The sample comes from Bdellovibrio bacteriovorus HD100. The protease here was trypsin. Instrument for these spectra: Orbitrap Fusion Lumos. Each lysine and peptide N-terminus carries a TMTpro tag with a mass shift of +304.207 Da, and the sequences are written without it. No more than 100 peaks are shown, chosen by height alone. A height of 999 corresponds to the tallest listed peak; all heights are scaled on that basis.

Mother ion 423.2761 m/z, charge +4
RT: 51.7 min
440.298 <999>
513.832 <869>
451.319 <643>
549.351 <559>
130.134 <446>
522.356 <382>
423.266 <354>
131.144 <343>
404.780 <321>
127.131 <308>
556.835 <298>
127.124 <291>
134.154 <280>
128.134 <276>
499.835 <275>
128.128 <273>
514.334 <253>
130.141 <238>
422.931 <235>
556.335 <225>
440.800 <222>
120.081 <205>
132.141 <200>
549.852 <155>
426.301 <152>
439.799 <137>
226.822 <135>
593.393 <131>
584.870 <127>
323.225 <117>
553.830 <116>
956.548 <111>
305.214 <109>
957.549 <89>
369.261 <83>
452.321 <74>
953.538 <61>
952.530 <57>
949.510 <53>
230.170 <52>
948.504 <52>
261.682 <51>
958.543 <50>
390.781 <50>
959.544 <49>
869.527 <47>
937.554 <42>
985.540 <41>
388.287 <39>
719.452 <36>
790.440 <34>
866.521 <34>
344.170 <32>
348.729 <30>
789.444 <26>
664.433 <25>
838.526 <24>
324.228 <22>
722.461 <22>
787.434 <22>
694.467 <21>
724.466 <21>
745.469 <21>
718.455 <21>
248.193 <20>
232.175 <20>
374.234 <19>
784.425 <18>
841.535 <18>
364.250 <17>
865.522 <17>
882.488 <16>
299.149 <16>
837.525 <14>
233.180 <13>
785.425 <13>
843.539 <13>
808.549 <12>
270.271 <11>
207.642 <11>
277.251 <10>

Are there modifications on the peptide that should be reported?
None to report.

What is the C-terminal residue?
Lysine (K).

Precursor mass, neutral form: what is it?
1689.075 Da, which is the difference m/z − 1.00728 multiplied by 4.

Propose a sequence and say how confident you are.
KAAFAAAK [99%]

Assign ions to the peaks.
120.08: F immonium
127.12: reporter ion
127.13: reporter ion
128.13: reporter ion
128.13: reporter ion
130.13: reporter ion
130.14: reporter ion
131.14: reporter ion
132.14: reporter ion
134.15: reporter ion
261.68: y2²⁺
305.21: tag ion
369.26: b1²⁺
404.78: b2²⁺
440.30: b3²⁺
440.80: b3²⁺ iso1
451.32: y1
452.32: y1 iso1
513.83: b4²⁺
514.33: b4²⁺ iso1
522.36: y2
549.35: b5²⁺
549.85: b5²⁺ iso1
584.87: b6²⁺
593.39: y3
664.43: y4
808.55: b2

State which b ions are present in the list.
b1, b2, b3, b4, b5 and b6.

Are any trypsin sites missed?
1 skipped, after K1.

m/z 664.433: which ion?
The signal at m/z 664.433 is annotated y4: the last 4 residues (AAAK), charge 1+.

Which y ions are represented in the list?
y1, y2, y3 and y4.